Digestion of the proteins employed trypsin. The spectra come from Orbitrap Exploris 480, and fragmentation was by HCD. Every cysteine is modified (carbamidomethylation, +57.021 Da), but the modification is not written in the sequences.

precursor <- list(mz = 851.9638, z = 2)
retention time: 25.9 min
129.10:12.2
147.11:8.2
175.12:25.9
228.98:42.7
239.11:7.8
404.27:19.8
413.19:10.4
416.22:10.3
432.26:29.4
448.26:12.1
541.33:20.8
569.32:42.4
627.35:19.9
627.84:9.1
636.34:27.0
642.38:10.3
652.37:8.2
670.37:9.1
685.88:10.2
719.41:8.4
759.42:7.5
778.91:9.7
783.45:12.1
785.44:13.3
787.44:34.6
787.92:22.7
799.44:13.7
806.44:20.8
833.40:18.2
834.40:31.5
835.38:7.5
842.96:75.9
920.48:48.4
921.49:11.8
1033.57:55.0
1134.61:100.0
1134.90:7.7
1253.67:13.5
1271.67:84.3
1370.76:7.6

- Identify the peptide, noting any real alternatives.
  1) KGFVHTLNSTAVATTR	near certain, 99%

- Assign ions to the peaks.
  y11 1134.61; y12 1271.67; precursor-18^2 842.96; y10 1033.57; y9 920.48; b5 569.32; b4 432.26; y12^2 636.34; y1 175.12; y15^2 787.92; a5 541.33; y8 806.44; y12-18^2 627.35; a4 404.27; y12-18 1253.67; b7 783.45; y4 448.26; y13^2 685.88; y15-18^2 778.91; b6 670.37; y12-17^2 627.84; y7 719.41; b6-18 652.37; internal HT 239.11; y13 1370.76; y14^2 759.42

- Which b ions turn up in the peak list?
  b4, b5, b6 and b7.

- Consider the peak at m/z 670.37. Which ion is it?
  That peak, m/z 670.37, is b6: the first 6 residues (KGFVHT), charge 1+.